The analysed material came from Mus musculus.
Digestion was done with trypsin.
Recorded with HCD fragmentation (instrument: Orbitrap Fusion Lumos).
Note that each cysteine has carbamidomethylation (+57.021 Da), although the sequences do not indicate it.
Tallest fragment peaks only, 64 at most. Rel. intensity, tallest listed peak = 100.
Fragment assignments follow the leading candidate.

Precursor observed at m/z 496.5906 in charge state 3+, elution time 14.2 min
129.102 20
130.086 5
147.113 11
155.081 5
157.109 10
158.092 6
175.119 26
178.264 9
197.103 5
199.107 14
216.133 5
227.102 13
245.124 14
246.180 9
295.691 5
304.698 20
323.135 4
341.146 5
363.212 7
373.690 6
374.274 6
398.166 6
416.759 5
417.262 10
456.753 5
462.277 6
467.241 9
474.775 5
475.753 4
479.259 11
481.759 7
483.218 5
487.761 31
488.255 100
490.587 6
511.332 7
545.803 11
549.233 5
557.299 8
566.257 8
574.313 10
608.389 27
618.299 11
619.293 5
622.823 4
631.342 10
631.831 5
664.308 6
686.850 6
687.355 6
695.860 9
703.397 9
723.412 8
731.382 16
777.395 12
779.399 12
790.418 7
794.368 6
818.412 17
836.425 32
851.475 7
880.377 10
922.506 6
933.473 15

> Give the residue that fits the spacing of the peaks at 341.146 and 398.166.
A residue mass of 57.021, that of glycine (G), matches the observed gap of 57.020.

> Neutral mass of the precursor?
1486.750 Da, which is the difference m/z − 1.00728 multiplied by 3.

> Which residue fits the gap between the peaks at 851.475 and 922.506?
The gap is 71.031, which matches alanine (A), residue mass 71.037.

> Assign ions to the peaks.
147.113 -> y(1) +K | 246.180 -> y(2) +V | 374.274 -> y(3) +K | 511.332 -> y(4) +H | 608.389 -> y(5) +P | 304.698 -> y(5)++ | 723.412 -> y(6) +D | 851.475 -> y(7) +Q | 922.506 -> y(8) +A | 545.803 -> y(10)++ +PA | 574.313 -> y(11)++ +G | 631.342 -> y(12)++ +N | 695.860 -> y(13)++ +E | 227.102 -> b(2) +PE | 341.146 -> b(3) +N | 398.166 -> b(4) +G | 566.257 -> b(6) +PA | 880.377 -> b(9) +AQD | 129.102 -> y(1)-H2O | 130.086 -> y(1)-NH3 | 622.823 -> y(12)-NH3++ | 686.850 -> y(13)-H2O++ | 687.355 -> y(13)-NH3++ | 323.135 -> b(3)-H2O | 549.233 -> b(6)-NH3 | 619.293 -> b(7)-H2O | 199.107 -> a(2) | 490.587 -> precursor-H2O+++ | 363.212 -> internal-PHK | 483.218 -> internal-PAAQD

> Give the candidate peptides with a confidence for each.
PENGPAAQDPHKVK
How sure: 0.99